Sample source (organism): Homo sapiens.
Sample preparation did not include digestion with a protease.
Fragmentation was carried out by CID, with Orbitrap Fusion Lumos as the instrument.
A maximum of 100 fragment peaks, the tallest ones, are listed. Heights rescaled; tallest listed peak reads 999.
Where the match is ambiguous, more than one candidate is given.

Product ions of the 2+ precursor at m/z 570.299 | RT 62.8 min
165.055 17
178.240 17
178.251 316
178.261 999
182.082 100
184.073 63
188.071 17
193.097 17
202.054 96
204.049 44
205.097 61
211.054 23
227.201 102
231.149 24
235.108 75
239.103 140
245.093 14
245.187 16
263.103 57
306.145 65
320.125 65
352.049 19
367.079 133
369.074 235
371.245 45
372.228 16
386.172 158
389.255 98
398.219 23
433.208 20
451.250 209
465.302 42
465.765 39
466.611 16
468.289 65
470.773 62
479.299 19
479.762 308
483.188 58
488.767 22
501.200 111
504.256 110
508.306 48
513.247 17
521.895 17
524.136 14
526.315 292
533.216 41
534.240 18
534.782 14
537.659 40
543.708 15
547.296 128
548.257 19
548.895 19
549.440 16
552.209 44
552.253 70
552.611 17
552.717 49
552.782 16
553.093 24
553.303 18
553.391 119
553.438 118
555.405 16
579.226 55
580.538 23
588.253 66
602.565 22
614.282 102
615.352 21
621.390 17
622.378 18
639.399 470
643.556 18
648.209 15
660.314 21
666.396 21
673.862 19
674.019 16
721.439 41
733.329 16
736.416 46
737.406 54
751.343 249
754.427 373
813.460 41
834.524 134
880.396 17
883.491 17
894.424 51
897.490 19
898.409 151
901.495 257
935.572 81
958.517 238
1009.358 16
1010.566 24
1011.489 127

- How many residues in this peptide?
  Residues: 9.

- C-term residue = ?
  Y = tyrosine.

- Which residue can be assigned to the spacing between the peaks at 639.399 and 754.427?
  The spacing of 115.028 matches aspartate (D), whose residue mass is 115.027.

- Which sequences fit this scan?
  KLFHIDFGY
Conf.: confident, 99%

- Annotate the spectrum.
    182.082 y1
  239.103 y2
  386.172 y3
  501.200 y4
  614.282 y5
  751.343 y6
  898.409 y7
  1011.489 y8
  389.255 b3
  526.315 b4
  639.399 b5
  754.427 b6
  901.495 b7
  451.250 b7^2
  958.517 b8
  479.762 b8^2
  483.188 y4-H2O
  733.329 y6-H2O
  880.396 y7-H2O
  371.245 b3-H2O
  372.228 b3-NH3
  508.306 b4-H2O
  621.390 b5-H2O
  622.378 b5-NH3
  736.416 b6-H2O
  737.406 b6-NH3
  883.491 b7-H2O
  205.097 internal FG
  235.108 internal DF-CO
  263.103 internal DF
  320.125 internal DFG
  398.219 internal LFH
  433.208 internal IDFG
  513.247 internal FHID

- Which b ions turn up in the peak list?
  b3, b4, b5, b6, b7 and b8.

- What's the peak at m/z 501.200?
  m/z 501.200 corresponds to y4, i.e. the last 4 residues (DFGY), charge 1+.

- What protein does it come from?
  Phosphatidylinositol 3-kinase catalytic subunit type 3 (PIK3C3, Q8NEB9), residues 756 to 764.